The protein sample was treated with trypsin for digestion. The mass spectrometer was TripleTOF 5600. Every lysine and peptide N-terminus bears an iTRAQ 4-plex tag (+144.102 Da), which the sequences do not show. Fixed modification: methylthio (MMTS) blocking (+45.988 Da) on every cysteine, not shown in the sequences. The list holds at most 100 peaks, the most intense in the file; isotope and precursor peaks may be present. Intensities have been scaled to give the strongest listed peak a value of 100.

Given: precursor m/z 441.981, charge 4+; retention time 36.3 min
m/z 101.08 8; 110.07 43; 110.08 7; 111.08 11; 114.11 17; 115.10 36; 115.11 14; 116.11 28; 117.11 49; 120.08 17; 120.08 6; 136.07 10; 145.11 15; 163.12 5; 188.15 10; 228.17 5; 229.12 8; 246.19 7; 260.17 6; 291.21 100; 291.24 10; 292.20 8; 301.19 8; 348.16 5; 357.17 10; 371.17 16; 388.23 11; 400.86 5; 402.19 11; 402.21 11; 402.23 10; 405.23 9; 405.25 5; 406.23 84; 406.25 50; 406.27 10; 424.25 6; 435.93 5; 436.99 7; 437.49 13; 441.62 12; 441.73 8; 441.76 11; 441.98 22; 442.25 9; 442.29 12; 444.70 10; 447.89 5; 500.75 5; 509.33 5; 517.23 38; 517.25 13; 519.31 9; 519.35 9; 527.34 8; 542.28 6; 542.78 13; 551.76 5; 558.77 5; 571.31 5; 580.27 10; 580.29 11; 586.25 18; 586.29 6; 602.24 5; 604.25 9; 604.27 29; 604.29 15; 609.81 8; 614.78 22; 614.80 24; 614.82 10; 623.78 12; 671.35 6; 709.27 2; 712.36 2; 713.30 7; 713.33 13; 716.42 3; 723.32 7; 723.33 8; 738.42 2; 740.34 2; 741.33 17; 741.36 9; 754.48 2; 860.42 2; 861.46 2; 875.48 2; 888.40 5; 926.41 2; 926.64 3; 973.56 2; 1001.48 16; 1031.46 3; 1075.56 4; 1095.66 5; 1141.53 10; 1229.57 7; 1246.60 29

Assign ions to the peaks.
Imm-H (110.07); tag reporter (114.11); tag reporter (115.11); tag reporter (116.11); tag reporter (117.11); Imm-F (120.08); int LD (229.12); y(3)²⁺ (260.17); y(1) (291.21); b(6)²⁺ (371.17); y(2)-H2O (388.23); b(3) (402.21); y(2) (406.25); parent⁴⁺ (441.98); b(7)²⁺ (444.70); b(4) (517.23); y(13)³⁺ (517.25); b(9)²⁺ (551.76); b(10)²⁺ (580.27); b(5)-H2O (586.25); b(5) (604.27); b(11)-H2O²⁺ (614.80); b(11)²⁺ (623.78); a(6) (713.33); b(6)-H2O (723.32); b(6) (741.33); b(7) (888.40); b(8) (1001.48); b(10)-H2O (1141.53); b(11) (1246.60)

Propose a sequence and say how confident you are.
AADDSHFLTGSLDK (firm)